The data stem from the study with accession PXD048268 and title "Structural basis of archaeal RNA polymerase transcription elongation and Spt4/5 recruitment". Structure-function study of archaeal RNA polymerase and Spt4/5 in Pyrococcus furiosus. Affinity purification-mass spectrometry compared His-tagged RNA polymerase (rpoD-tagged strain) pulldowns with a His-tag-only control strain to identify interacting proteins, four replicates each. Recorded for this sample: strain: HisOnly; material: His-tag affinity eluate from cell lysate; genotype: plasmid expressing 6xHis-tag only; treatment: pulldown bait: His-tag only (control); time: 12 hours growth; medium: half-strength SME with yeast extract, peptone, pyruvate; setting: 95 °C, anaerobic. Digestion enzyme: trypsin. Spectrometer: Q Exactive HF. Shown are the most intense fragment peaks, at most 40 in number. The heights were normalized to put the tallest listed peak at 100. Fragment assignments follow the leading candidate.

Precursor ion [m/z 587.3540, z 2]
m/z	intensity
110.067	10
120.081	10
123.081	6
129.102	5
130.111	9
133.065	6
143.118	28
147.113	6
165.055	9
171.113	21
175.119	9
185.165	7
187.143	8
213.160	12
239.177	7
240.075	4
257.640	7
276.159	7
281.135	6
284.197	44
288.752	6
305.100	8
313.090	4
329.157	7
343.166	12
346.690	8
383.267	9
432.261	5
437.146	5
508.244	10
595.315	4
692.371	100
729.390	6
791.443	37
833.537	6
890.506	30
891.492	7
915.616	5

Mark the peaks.
175.119: y1 | 432.261: y4 | 595.315: y5 | 692.371: y6 | 346.690: y6++ | 791.443: y7 | 890.506: y8 | 171.113: b2 | 284.197: b3 | 383.267: b4 | 143.118: a2 | 185.165: internal-IV-CO | 213.160: internal-IV

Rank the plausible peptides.
GIIVVPYGVTR
Match probability: 0.99

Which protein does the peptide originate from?
Restriction endonuclease type IV Mrr domain-containing protein (PF1136, Q8U1R9), residues 88 to 98.

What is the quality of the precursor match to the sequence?
Theory gives m/z 587.3531; the error is then +1.5 ppm.